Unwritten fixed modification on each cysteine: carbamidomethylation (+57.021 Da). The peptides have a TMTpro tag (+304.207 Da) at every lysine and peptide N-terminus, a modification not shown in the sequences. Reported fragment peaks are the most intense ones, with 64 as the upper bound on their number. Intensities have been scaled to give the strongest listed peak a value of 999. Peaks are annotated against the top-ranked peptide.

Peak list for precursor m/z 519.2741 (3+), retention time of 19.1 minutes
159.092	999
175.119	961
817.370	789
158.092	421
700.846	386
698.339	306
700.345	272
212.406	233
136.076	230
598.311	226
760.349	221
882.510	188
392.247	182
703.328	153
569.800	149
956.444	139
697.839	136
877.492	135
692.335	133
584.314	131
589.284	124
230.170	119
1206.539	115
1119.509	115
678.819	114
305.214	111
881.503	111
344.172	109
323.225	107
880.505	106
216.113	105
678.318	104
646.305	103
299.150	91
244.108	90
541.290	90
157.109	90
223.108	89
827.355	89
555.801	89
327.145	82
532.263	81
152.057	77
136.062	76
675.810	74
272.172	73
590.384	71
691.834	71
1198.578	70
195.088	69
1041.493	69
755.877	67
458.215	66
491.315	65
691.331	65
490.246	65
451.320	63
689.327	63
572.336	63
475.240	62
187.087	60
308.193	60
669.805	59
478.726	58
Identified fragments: imm W (159.092); y1 (175.119); y10 (817.370); y1-NH3 (158.092); imm Y (136.076); b11 2+ (598.311); y9 (760.349); b1 (392.247); y8 (703.328); b10 2+ (569.800); y6 (589.284); cleaved tag (305.214); y2-NH3 (344.172); GW-CO internal (216.113); y7 (646.305); GW internal (244.108); b9 2+ (541.290); y1-H2O (157.109); y5 (532.263); y4-NH3 (458.215); y4 (475.240)
Rank 1: SYR[+28.0313]GGGGGGGGWR - 0.85
Modifications: dimethylation on R3
Matched intensity: 53%
Bond coverage: 11 of 12
Protein: Transformer-2 protein homolog beta (Tra2b, P62996)
Residues: 239-251
Protein's organism: Mus musculus
Observed mass: 1554.800 Da

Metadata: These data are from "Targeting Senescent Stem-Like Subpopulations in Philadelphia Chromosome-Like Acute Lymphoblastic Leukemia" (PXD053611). The sample under study is from Mus musculus. Experimental condition: run type: fraction series; material: leukemia cells from xenograft; health: CRLF2-rearranged Ph-like B-cell acute lymphoblastic leukemia; treatment: ruxolitinib in vivo; extract: TiO2 phosphopeptide enrichment; mixed channels: ruxolitinib 0, 3, 7, 28, 56 days in two xenograft models; fraction: 7. The protein sample was treated with trypsin for digestion. Mass spectrometer: Q Exactive HF. Fragmentation method: HCD.